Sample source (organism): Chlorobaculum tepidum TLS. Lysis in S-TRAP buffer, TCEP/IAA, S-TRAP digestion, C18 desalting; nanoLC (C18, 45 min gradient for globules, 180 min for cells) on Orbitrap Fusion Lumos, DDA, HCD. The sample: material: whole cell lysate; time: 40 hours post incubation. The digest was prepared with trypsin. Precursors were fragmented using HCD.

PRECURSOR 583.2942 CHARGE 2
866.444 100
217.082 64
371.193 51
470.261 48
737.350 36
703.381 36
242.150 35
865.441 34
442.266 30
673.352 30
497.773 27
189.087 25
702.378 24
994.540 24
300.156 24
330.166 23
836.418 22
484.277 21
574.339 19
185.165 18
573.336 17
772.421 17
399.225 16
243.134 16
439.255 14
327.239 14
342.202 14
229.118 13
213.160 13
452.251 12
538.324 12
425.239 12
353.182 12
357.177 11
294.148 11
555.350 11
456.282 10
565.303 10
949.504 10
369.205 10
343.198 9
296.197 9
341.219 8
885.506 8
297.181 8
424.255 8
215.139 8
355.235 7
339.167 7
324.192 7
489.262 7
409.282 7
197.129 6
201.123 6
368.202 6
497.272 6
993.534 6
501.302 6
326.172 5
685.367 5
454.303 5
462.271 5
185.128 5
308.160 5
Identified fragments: 294.148 -> y2 +M(+15.99)K, 565.303 -> y5 +ASL, 737.350 -> y7 +GD, 836.418 -> y8 +V, 949.504 -> y9 +L, 217.082 -> b2 +SE, 330.166 -> b3 +L, 501.302 -> y5-CH4SO, 673.352 -> y7-CH4SO, 772.421 -> y8-CH4SO, 885.506 -> y9-CH4SO, 189.087 -> a2
Best hit: SELVGDASLM(+15.99)K
Posterior probability: 0.99
Modified residues: oxidation on M10; Elemental formula: C48H84N12O19S; Calculated monoisotopic mass: 1164.5696 Da; Precursor mass error: +3.6 ppm; Intensity explained: 24%; Backbone bonds with an ion: 5 of 10; Source protein: 3-phosphoshikimate 1-carboxyvinyltransferase (aroA, Q8KB71); Protein positions: 113-123; Measured neutral mass: 1164.574 Da; Order not shown by the fragments: S1-E2, G5-D6, A7-L9, M10-K11